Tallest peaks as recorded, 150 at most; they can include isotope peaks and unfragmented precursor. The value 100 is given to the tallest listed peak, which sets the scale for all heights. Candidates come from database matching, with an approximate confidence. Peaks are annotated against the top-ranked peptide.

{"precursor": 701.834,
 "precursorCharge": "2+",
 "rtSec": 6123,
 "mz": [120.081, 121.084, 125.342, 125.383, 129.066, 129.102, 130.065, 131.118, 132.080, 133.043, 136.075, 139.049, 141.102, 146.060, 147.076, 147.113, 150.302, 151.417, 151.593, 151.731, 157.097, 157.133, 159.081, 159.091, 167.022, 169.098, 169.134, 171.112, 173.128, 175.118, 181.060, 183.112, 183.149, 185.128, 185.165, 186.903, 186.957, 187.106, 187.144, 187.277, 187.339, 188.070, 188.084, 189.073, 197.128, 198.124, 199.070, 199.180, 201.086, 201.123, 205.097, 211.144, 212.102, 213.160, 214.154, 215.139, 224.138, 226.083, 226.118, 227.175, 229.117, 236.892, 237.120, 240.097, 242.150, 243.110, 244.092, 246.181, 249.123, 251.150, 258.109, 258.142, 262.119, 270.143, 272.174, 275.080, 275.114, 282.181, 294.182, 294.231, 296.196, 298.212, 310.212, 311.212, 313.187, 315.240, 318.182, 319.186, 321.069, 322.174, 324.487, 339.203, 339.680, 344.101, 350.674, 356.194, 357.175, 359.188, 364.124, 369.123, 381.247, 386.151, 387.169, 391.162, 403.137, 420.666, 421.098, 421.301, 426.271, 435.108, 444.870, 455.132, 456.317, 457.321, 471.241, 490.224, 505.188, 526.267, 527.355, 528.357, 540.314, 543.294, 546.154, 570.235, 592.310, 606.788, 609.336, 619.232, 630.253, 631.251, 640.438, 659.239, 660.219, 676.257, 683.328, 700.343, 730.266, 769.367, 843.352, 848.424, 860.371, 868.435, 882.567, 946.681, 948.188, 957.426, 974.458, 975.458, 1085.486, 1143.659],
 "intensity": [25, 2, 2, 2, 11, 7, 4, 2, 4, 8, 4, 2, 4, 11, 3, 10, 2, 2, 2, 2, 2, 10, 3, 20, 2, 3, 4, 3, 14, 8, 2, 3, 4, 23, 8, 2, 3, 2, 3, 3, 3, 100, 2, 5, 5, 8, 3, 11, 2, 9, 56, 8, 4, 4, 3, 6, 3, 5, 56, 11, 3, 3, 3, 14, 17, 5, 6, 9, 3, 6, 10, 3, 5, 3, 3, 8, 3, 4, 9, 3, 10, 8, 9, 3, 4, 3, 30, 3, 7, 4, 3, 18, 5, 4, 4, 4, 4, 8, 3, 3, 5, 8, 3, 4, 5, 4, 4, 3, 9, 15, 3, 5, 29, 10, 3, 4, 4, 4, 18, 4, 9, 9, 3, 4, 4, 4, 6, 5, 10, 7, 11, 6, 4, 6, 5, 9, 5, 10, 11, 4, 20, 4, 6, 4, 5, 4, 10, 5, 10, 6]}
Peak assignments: [(205.10, "y1"), (318.18, "y2"), (543.29, "y4"), (185.13, "b2"), (298.21, "b3"), (426.27, "b4"), (540.31, "b5"), (860.37, "b7"), (957.43, "b8"), (1085.49, "b9"), (526.27, "y4-NH3"), (843.35, "b7-NH3"), (157.13, "a2"), (313.19, "int(ALQ)"), (339.20, "int(PQL)"), (356.19, "int(LQN)"), (386.15, "int(C[Carbamidomethyl]PQ)"), (403.14, "int(QNC[Carbamidomethyl])"), (435.11, "int(NC[Carbamidomethyl]C[Carbamidomethyl])"), (133.04, "imm. C(cam)"), (159.09, "imm. W"), (319.19, "y2 isotope")]
Candidate: LALQNC[Carbamidomethyl]C[Carbamidomethyl]PQLW - 0.99
PTMs: carbamidomethylation on C6 and carbamidomethylation on C7; Share of listed intensity explained: 25%; Bonds covered: 8 of 10; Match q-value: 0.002; Protein match: Solute carrier family 15 member 3 (SLC15A3, Q8IY34); Protein's organism: Homo sapiens; Residues the ladder does not order: L1-A2

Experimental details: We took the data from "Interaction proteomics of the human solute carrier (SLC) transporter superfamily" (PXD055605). The sample analysed here came from Homo sapiens. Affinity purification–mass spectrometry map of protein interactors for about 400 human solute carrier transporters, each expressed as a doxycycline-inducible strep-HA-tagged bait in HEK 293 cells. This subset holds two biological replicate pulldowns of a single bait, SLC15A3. Doxycycline-induced (1 µg/mL, 24 h) tagged SLC in HEK 293 cells; NP-40 lysis, StrepTactin pulldown, SDS elution, SP3 trypsin/Lys-C digestion, C18 stage-tip; label-free nano-LC-MS/MS on Q Exactive with 50 cm C18 column. Sample conditions: strain: HEK 293 Jump In T-REx; material: cells; genotype: overexpression of strep-HA-tagged SLC15A3; treatment: doxycycline induction; dose: 1 µg/mL doxycycline; time: 24 h induction; medium: high-glucose DMEM with 10% FBS; extract: StrepTactin affinity purification. Cleaved with trypsin. Mass spectrometer Q Exactive, fragmentation HCD.